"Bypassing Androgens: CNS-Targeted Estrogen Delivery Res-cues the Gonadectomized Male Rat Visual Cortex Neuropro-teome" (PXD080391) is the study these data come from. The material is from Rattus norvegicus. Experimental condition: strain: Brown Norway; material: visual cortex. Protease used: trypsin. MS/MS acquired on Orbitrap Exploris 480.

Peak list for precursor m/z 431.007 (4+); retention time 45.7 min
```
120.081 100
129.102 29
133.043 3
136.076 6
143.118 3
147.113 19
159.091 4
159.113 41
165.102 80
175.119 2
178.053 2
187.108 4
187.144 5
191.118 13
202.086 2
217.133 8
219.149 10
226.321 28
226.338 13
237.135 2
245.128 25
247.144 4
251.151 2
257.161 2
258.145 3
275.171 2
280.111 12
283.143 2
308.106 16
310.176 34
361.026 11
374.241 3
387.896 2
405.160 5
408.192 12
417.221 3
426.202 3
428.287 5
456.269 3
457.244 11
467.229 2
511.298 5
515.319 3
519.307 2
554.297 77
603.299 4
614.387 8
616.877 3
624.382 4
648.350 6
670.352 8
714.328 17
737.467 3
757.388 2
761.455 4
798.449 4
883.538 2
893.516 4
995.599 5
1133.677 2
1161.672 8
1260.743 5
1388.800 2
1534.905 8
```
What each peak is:
- 159.11: a2
- 129.10: y1-H2O
- 147.11: y1
- 1534.91: y13
- 511.30: y4
- 187.11: b2
- 624.38: y5
- 737.47: y6
- 374.24: y3
- 258.15: y2-NH3
- 257.16: y2-H2O
- 275.17: y2
- 519.31: y9++
Peptide: SVIRLDGDKLIHVQK, probability 0.90
Modifications: none
Molecular formula: C76H133N23O22
Calculated monoisotopic mass: 1719.9996 Da
Cleavages seen: 8 of 14
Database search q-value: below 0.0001
Source protein: Fatty acid-binding protein, brain (Fabp7, P55051)
Protein positions: 83-97
Neutral mass: 1719.999 Da
Order not fixed by the main ion series: S1-V2, I3-D6, G7-K9